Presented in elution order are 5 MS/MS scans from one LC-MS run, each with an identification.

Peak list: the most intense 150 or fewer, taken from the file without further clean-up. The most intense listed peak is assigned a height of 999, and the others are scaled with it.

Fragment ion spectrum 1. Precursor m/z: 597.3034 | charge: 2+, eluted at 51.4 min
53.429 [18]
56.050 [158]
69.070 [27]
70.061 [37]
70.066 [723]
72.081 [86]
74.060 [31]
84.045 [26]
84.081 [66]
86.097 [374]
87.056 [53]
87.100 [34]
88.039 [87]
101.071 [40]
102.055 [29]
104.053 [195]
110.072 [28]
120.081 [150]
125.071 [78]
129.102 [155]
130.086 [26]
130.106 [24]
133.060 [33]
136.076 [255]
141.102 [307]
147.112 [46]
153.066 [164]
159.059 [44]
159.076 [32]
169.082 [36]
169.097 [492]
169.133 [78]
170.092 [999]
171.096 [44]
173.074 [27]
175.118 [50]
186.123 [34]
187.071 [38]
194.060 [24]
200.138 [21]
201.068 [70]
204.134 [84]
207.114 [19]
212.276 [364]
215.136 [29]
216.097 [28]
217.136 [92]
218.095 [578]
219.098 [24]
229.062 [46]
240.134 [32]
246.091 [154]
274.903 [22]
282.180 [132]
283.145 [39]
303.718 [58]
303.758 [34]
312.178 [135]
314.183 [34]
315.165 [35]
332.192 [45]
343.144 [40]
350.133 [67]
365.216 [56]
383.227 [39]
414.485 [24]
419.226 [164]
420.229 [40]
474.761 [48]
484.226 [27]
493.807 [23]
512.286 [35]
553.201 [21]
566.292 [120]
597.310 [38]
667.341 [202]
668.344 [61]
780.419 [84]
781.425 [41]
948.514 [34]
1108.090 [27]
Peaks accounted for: 147.112 = y1 +K, 204.134 = y2 +G, 332.192 = y3 +Q, 419.226 = y4 +S, 566.292 = y5 +F, 667.341 = y6 +T, 780.419 = y7 +L, 948.514 = y9 +PA, 474.761 = y9++, 246.091 = b2 +NM, 343.144 = b3 +P, 129.102 = y1-H2O, 130.086 = y1-NH3, 186.123 = y2-H2O, 314.183 = y3-H2O, 315.165 = y3-NH3, 229.062 = b2-NH3, 87.056 = a1, 218.095 = a2, 282.180 = PAL internal, 383.227 = PALT internal, 70.066 = P immonium, 74.060 = T immonium, 84.045 = Q-NH3 immonium, 84.081 = K-NH3 immonium, 86.097 = L/I immonium, 101.071 = Q immonium, 104.053 = M immonium, 120.081 = F immonium, 87.100 = L/I immonium 13C, 130.106 = y1-H2O 13C, 219.098 = a2 13C, 420.229 = y4 13C, 668.344 = y6 13C, 781.425 = y7 13C
Best hit: NMPALTFSQGK 99%
Calculated monoisotopic mass: 1192.5910 Da; Backbone bonds with an ion: 9 of 10; Organism: Fructobacillus tropaeoli; Order taken from the database: N1-M2

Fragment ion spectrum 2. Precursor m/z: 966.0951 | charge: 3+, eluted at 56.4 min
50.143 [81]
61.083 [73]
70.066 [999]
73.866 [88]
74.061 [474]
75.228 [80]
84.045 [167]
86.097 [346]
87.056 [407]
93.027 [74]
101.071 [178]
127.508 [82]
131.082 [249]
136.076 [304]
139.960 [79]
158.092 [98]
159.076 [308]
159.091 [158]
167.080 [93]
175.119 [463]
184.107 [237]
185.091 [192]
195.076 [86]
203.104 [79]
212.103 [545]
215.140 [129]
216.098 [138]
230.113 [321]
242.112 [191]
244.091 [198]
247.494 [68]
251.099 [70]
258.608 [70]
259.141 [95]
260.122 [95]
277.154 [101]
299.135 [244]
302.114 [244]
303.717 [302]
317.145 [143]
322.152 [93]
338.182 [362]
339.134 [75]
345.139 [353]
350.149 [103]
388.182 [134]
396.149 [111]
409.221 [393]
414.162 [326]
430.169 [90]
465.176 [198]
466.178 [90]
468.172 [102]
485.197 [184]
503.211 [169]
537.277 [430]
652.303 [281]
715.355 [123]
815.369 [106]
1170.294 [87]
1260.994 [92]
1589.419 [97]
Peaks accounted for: 175.119 = y1 +R, 338.182 = y2 +Y, 409.221 = y3 +A, 537.277 = y4 +Q, 652.303 = y5 +D, 815.369 = y6 +Y, 159.076 = b2 +SA, 260.122 = b3 +T, 388.182 = b4 +Q, 503.211 = b5 +D, 158.092 = y1-NH3, 242.112 = b3-H2O, 485.197 = b5-H2O, 131.082 = a2, 184.107 = NP-CO internal, 185.091 = TT-H2O internal, 203.104 = TT internal, 212.103 = NP internal, 215.140 = LT internal, 216.098 = TN internal, 230.113 = TQ internal, 244.091 = QD internal, 277.154 = YL internal, 299.135 = PNS internal, 302.114 = DW internal, 317.145 = TTN internal, 322.152 = WY-CO internal, 345.139 = TQD internal, 350.149 = WY internal, 414.162 = PNSD internal, 430.169 = QDW internal, 465.176 = DWY internal, 70.066 = P immonium, 74.061 = T immonium, 84.045 = Q-NH3 immonium, 86.097 = L/I immonium, 87.056 = N immonium, 101.071 = Q immonium, 136.076 = Y immonium, 159.091 = W immonium, 466.178 = DWY internal 13C
Best hit: SATQDWYLTTNPNSDTTNAYDQAYR 90%
Calculated monoisotopic mass: 2895.2584 Da; Backbone bonds with an ion: 10 of 24; Organism: Fructobacillus tropaeoli; Order taken from the database: S1-A2, W6-A19

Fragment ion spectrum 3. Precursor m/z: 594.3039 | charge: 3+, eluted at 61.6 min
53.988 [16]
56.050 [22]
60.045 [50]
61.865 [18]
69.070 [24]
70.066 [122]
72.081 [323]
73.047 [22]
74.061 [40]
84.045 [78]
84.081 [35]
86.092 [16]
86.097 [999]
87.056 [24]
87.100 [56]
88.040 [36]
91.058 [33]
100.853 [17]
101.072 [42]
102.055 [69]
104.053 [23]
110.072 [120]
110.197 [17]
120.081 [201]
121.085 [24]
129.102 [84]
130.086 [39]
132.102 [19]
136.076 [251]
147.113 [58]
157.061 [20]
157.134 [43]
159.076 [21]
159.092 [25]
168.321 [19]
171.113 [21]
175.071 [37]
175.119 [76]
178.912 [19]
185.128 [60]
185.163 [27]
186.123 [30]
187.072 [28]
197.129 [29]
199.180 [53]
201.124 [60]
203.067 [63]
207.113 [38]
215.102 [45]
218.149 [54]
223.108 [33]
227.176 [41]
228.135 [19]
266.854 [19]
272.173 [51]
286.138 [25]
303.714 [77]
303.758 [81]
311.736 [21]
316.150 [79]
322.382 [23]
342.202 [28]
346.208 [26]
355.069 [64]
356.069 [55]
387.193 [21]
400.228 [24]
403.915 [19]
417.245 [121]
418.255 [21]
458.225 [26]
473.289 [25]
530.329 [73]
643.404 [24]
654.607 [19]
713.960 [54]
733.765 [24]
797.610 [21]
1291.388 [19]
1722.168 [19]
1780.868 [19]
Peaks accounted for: 147.113 = y1 +K, 74.061 = y1++, 218.149 = y2 +A, 346.208 = y3 +Q, 417.245 = y4 +A, 530.329 = y5 +I, 203.067 = b2 +SD, 316.150 = b3 +L, 129.102 = y1-H2O, 130.086 = y1-NH3, 201.124 = y2-NH3, 60.045 = a1, 175.071 = a2, 157.134 = LA-CO internal, 185.128 = LA internal, 199.180 = LL-CO internal, 227.176 = LL internal, 342.202 = DLL internal, 84.045 = Q-NH3 immonium, 84.081 = K-NH3 immonium, 86.097 = L/I immonium, 88.040 = D immonium, 101.072 = Q immonium, 136.076 = Y immonium, 87.100 = L/I immonium 13C
Best hit: SDLLAAYSDSDLIAQAK 99%
Calculated monoisotopic mass: 1779.8891 Da; Backbone bonds with an ion: 7 of 16; Order taken from the database: S1-D2, L4-L12

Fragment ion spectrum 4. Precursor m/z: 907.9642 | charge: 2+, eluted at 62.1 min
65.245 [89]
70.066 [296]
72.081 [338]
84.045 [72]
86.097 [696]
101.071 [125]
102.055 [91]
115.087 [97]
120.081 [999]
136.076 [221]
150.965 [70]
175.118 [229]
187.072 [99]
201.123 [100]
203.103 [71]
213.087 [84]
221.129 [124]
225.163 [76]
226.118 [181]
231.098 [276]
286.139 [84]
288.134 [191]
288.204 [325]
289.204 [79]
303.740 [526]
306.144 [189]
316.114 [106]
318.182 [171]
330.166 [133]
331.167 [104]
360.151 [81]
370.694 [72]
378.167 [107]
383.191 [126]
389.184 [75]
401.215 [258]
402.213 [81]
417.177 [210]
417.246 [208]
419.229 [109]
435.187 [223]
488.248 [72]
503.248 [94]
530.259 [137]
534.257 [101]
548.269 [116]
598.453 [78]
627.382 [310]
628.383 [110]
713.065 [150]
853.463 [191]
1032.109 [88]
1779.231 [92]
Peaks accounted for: 175.118 = y1 +R, 288.204 = y2 +L, 417.246 = y3 +E, 627.382 = y5 +PI, 853.463 = y7 +PE, 318.182 = b3 +LGF, 419.229 = b4 +T, 548.269 = b5 +E, 401.215 = b4-H2O, 530.259 = b5-H2O, 187.072 = GE internal, 203.103 = TE-CO internal, 213.087 = TE-H2O internal, 231.098 = TE internal, 286.139 = EVG internal, 288.134 = GFT-H2O internal, 306.144 = GFT internal, 316.114 = GEE internal, 330.166 = TEV internal, 378.167 = FTE internal, 435.187 = GFTE internal, 70.066 = P immonium, 72.081 = V immonium, 84.045 = E-H2O immonium, 86.097 = L/I immonium, 102.055 = E immonium, 120.081 = F immonium, 289.204 = y2 13C, 628.383 = y5 13C
Best hit: LGFTEVGEEPEPIELR 99%
Calculated monoisotopic mass: 1813.9098 Da; Backbone bonds with an ion: 8 of 15; Order taken from the database: L1-F3, V6-E9, P10-E11, P12-I13

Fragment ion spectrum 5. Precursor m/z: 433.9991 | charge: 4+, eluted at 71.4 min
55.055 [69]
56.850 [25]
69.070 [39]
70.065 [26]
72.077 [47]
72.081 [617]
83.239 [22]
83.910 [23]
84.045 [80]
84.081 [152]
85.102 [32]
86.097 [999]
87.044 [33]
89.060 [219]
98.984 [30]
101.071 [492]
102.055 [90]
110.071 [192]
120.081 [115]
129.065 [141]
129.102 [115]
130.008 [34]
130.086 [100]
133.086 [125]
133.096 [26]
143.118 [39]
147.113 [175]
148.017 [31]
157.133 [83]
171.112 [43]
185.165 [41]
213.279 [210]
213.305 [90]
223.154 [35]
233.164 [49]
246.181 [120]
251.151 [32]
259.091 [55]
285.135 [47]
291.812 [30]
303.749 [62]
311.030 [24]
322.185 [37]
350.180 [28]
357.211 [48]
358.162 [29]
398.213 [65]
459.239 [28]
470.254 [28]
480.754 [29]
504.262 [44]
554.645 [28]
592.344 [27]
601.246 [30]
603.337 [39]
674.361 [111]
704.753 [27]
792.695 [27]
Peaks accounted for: 147.113 = y1 +K, 246.181 = y2 +V, 504.262 = y4 +EE, 603.337 = y5 +V, 674.361 = y6 +A, 129.065 = b2 +GA, 129.102 = y1-H2O, 130.086 = y1-NH3, 357.211 = y3-H2O, 101.071 = a2, 143.118 = VA-CO internal, 171.112 = VA internal, 223.154 = HI-CO internal, 251.151 = HI internal, 259.091 = EE internal, 285.135 = FH internal, 322.185 = HIA internal, 358.162 = VEE internal, 72.081 = V immonium, 84.045 = E-H2O immonium, 84.081 = K-NH3 immonium, 86.097 = L/I immonium, 102.055 = E immonium, 110.071 = H immonium, 120.081 = F immonium
Best hit: GAIFHIAHLVAVEEVK 90%
Calculated monoisotopic mass: 1731.9672 Da; Backbone bonds with an ion: 6 of 15; Organism: Fructobacillus tropaeoli; Order taken from the database: G1-A2, I3-V10

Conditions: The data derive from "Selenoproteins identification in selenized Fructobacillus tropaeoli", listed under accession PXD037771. Species sampled: Fructobacillus tropaeoli. Recorded for this sample: strain: CRL 2034; material: cell-free extract; medium: MRSf; time: 24 h growth; extract: size-exclusion chromatography selenium peak fraction, trypsin digest. Proteolysis: trypsin. The mass spectrometer used was Q Exactive HF, with HCD as the fragmentation method.